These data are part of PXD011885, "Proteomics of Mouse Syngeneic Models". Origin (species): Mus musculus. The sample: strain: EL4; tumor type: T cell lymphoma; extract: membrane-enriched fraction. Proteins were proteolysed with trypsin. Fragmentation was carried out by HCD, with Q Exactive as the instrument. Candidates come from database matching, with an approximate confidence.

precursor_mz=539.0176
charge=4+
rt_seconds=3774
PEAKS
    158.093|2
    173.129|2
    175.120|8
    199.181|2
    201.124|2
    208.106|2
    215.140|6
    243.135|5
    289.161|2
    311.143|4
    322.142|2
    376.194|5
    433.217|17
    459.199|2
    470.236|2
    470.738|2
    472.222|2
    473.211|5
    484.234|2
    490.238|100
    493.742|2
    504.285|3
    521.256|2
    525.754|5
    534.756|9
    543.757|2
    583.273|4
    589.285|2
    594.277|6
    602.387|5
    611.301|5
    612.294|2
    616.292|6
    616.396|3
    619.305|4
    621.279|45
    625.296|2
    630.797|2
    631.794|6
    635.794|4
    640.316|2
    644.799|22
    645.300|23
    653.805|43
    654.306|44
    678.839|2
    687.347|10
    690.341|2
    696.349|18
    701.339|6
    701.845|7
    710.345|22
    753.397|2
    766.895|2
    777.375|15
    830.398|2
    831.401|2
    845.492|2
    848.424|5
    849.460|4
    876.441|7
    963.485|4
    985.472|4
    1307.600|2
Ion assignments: 175.120 -> y1 +R, 289.161 -> y2 +N, 376.194 -> y3 +S, 433.217 -> y4 +G, 490.238 -> y5 +G, 621.279 -> y6 +M, 311.143 -> y6++, 243.135 -> b2 +EL, 985.472 -> b8, 543.757 -> b9++ +T, 625.296 -> b10++ +Y, 653.805 -> b11++ +G, 710.345 -> b12++ +L, 766.895 -> b13++ +I, 158.093 -> y1-NH3, 208.106 -> y4-H2O++, 472.222 -> y5-H2O, 473.211 -> y5-NH3, 525.754 -> y10-NH3++, 831.401 -> y15-NH3++, 594.277 -> b5-H2O, 830.398 -> b7-H2O, 484.234 -> b8-H2O++, 616.292 -> b10-H2O++, 644.799 -> b11-H2O++, 701.339 -> b12-H2O++, 215.140 -> a2, 534.756 -> p-NH3++++, 322.142 -> TYG internal, 459.199 -> HTYG internal, 645.300 -> b11-H2O++ isotope, 654.306 -> b11++ isotope, 701.845 -> b12-H2O++ isotope
Rank 1: ELMTHHVHTYGLIMGGSNR, 0.99
PTMs: none
Calculated mass: 2152.0306 Da
Precursor mass error: +5.0 ppm
Share of listed intensity explained: 76%
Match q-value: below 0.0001
Taxon: Mus musculus
Observed mass: 2152.041 Da